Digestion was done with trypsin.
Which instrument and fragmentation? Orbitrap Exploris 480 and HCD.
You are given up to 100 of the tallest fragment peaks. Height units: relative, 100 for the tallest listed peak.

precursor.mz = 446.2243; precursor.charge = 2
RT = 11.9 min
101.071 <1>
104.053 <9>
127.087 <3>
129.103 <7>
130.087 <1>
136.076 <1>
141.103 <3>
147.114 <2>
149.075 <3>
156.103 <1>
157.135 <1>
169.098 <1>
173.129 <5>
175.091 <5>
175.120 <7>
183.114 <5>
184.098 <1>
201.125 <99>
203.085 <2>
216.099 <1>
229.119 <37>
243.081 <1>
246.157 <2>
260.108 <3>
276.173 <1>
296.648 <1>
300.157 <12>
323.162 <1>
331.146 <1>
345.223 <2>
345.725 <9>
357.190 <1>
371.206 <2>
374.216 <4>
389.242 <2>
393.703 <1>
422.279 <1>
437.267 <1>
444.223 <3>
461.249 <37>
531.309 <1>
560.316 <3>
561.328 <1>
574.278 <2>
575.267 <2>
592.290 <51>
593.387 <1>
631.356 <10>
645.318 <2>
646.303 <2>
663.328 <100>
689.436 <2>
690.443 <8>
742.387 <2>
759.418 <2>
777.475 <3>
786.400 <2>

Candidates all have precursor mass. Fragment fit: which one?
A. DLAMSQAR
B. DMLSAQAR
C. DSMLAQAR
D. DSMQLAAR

A
b and y ions matched: 9 for A, 3 for B, 3 for C and 2 for D.

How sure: 99%
Assignments:
* 175.120 = y1
* 246.157 = y2
* 374.216 = y3
* 461.249 = y4
* 592.290 = y5
* 296.648 = y5++
* 663.328 = y6
* 229.119 = b2
* 300.157 = b3
* 357.190 = y3-NH3
* 444.223 = y4-NH3
* 574.278 = y5-H2O
* 575.267 = y5-NH3
* 645.318 = y6-H2O
* 646.303 = y6-NH3
* 323.162 = y6-H2O++
* 201.125 = a2
* 175.091 = internal AM-CO
* 203.085 = internal AM
* 216.099 = internal SQ
* 101.071 = imm Q
* 104.053 = imm M